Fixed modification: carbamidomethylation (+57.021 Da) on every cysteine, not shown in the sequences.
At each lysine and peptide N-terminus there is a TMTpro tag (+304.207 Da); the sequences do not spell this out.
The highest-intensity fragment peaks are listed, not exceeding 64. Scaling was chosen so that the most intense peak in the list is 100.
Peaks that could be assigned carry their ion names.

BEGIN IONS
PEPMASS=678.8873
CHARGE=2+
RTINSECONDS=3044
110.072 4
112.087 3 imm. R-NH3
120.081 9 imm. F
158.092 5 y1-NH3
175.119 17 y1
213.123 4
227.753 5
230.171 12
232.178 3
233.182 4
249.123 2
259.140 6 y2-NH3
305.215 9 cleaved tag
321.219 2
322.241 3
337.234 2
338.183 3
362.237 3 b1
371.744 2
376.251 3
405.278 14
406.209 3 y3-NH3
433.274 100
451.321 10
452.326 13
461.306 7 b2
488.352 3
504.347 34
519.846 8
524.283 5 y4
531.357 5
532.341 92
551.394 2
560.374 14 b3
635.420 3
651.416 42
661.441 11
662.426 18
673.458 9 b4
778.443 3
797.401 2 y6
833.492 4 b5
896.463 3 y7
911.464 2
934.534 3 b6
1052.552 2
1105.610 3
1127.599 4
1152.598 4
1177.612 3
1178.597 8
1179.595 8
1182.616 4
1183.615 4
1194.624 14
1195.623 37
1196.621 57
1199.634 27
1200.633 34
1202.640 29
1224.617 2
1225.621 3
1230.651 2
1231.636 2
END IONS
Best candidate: GVVLCTFTR
Certainty: 0.90
Not ruled out: none
Calculated mass: 1355.7556 Da; Precursor mass error: +3.3 ppm; Share of listed intensity explained: 13%; Backbone bonds with an ion: 7 of 8; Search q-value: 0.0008; From protein: Small ribosomal subunit protein uS12m (MRPS12, O15235); Position in protein: 60-68; Organism: Homo sapiens; Neutral mass: 1355.760 Da

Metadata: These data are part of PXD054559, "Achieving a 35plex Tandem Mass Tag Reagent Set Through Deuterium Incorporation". Organism: Homo sapiens. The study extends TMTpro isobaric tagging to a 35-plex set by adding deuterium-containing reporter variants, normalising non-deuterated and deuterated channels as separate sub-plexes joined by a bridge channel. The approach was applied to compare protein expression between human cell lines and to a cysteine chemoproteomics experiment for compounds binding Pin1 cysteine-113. The sample: material: cells. The peptides come from proteins digested with trypsin. The experiment used HCD for fragmentation.